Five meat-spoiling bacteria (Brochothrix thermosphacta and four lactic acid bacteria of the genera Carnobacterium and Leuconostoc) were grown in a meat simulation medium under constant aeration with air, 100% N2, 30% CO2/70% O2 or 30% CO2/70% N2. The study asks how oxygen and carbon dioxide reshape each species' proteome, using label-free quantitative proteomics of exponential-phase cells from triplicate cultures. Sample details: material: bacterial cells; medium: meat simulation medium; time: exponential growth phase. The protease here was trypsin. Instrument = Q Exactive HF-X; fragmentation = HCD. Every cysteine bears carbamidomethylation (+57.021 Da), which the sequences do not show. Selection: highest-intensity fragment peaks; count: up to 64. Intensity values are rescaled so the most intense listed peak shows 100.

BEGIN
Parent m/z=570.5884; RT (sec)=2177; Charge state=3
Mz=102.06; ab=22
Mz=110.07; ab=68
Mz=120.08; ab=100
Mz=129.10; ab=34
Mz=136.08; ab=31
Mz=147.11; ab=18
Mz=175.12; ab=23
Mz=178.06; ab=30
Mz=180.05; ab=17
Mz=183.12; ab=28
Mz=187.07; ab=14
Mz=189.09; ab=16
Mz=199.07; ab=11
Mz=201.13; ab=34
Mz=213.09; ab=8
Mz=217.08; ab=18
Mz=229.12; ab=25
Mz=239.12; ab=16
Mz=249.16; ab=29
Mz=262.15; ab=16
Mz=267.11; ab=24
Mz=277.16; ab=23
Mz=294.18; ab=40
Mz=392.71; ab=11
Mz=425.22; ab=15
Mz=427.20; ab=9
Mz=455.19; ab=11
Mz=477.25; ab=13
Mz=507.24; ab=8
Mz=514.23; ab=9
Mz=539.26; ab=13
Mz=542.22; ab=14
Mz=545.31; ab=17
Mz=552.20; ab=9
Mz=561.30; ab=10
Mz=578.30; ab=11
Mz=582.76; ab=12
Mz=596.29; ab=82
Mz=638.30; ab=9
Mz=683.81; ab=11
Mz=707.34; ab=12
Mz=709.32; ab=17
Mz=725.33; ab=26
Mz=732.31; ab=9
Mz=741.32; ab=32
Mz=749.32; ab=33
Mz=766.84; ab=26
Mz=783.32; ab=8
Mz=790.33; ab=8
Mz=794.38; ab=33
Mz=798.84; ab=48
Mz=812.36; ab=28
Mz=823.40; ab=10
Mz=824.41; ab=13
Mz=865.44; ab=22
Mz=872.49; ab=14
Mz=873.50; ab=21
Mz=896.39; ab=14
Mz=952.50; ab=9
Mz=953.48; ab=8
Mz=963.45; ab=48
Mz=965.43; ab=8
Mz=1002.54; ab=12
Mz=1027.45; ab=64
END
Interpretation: LDDTTHPFM(+15.99)ESMNR
Confidence: confident, 98%
Modified residues: oxidation on M9; Monoisotopic mass: 1708.7185 Da; Share of listed intensity explained: 39%; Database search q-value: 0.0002; Protein match: Metal-dependent carboxypeptidase (RAK27_17710, A0AAW9K7C6); Residues: 231-244; Species: Carnobacterium maltaromaticum; Stretches of unproven order: P7-F8, M9-E10, S11-N13
Annotation: 102.06 [E immonium] | 110.07 [H immonium] | 120.08 [F immonium] | 175.12 [y(1)] | 201.13 [a(2)] | 229.12 [b(2)] | 455.19 [int. DTTH] | 507.24 [y(4)] | 514.23 [y(8)++] | 582.76 [y(9)++] | 683.81 [y(11)++] | 732.31 [y(12)-H2O++] | 741.32 [y(12)++] | 766.84 [y(13)-CH4SO++] | 783.32 [y(6)] | 798.84 [y(13)++] | 963.45 [y(8)-CH4SO] | 1027.45 [y(8)]
Probably mixed in: KFDDEGGFSEGNYSR/3 at m/z 569.92, with 262.15 [y(2)] | 425.22 [y(3)] | 539.26 [y(4)] | 596.29 [y(5)] | 725.33 [y(6)] | 749.32 [b(7)] | 812.36 [y(7)] | 896.39 [b(8)]